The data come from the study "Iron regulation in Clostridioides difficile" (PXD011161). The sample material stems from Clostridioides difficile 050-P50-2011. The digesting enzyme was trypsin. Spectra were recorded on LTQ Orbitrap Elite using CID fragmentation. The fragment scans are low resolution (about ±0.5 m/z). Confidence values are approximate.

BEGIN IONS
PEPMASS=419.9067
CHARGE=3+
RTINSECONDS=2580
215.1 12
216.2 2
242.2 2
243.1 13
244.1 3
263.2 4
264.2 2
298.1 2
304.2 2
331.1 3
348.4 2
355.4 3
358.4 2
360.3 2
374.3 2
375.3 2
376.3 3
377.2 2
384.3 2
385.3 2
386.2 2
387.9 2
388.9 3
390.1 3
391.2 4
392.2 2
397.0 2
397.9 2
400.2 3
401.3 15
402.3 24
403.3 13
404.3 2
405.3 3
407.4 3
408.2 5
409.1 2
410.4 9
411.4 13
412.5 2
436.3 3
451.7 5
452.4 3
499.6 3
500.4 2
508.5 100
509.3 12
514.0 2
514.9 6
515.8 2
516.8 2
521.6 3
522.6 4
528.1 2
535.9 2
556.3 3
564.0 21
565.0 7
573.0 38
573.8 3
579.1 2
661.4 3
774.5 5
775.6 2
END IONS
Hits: {"IEIKLPQSSDK": "99%"}
Chemical formula: C55H96N14O19; Calculated mass: 1256.6976 Da; Precursor mass error: +0.5 ppm; Matched intensity: 49%; Residues the ladder does not order: P6-Q7, S8-K11
Matched peaks: 215.1 a2, 243.1 b2, 387.9 y7 2+, 436.3 y4, 451.7 y8 2+, 508.5 y9 2+, 564.0 y10-H2O 2+ or y5, 573.0 y10 2+, 661.4 y6, 774.5 y7, 775.6 y7 iso1